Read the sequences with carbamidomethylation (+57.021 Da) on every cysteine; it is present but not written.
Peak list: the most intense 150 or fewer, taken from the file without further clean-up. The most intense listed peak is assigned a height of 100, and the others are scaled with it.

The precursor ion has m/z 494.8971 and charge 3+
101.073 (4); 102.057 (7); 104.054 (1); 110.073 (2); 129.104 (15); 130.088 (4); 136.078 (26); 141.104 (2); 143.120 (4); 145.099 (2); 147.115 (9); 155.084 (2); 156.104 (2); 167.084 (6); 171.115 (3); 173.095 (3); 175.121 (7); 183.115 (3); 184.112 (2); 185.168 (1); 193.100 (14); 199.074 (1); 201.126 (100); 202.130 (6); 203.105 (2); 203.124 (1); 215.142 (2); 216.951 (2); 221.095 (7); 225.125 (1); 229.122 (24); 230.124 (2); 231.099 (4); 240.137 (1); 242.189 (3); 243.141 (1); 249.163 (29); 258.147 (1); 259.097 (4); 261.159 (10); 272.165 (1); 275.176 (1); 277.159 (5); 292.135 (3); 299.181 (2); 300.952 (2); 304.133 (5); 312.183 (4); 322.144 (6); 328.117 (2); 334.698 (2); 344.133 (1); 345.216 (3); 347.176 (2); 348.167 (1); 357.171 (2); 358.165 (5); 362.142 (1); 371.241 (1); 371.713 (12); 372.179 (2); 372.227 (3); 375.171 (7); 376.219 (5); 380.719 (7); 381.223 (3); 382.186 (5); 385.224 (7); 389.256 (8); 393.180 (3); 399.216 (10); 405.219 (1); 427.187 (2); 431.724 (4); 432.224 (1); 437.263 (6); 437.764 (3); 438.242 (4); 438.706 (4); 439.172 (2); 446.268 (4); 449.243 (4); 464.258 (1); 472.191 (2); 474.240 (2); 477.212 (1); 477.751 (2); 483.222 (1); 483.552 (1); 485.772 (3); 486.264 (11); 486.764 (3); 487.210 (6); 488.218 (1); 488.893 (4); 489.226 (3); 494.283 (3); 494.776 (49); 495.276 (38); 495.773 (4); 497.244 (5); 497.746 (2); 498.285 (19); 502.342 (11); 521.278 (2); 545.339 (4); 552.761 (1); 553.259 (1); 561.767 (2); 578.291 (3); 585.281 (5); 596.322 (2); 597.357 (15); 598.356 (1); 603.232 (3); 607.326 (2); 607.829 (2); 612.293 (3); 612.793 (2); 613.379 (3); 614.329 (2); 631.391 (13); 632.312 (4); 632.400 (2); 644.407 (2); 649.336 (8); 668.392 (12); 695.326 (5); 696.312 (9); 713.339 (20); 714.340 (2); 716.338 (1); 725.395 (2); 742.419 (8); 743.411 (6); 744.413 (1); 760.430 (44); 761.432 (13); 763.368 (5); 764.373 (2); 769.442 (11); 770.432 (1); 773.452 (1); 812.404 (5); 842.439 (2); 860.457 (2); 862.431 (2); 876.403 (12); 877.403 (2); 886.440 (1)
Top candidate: QMTEMVNAEHHR 90%
Calculated mass: 1481.6504 Da | Mass error: +12.9 ppm | Intensity explained: 9% | Cleavages seen: 9 of 11 | From protein: DAK2 domain-containing protein (RAK27_17205, A0AAW9K3M9) | Protein positions: 219-230 | Organism: Carnobacterium maltaromaticum | Residues whose order the peaks leave open: Q1-M2, N7-A8
Fragment assignments:
102.057,immonium E
175.121,y1
763.368,y6
497.244,y8^2
382.186,y6^2
488.893,prec-18^3
312.183,y2
449.243,y3
101.073,a1
431.724,y7^2
612.293,y10^2
578.291,y4
603.232,b5-18
489.226,prec-18^3 13C
110.073,immonium H
764.373,y6 13C
497.746,y8^2 13C
472.191,b4-18
612.793,y10^2 13C
862.431,y7
561.767,y9^2
552.761,y9-18^2
104.054,immonium M
225.125,y3^2
553.259,y9-18^2 13C
344.133,b3-17
432.224,y7^2 13C
Looks chimeric with: LYQM[Oxidation]YQK, 2+, precursor 495.25. Ions: y1 147.115, y2 275.176, b2 277.159, b3 405.219, y3 438.242, y4 585.281, y5 713.339, y6 876.403

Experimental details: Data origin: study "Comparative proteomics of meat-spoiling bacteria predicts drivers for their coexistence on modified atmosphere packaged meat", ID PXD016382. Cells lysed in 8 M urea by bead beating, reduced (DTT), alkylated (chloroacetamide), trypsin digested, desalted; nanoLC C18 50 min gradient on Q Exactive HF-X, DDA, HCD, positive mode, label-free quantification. Cleavage enzyme: trypsin. The instrument was Q Exactive HF-X, and the fragmentation method was HCD.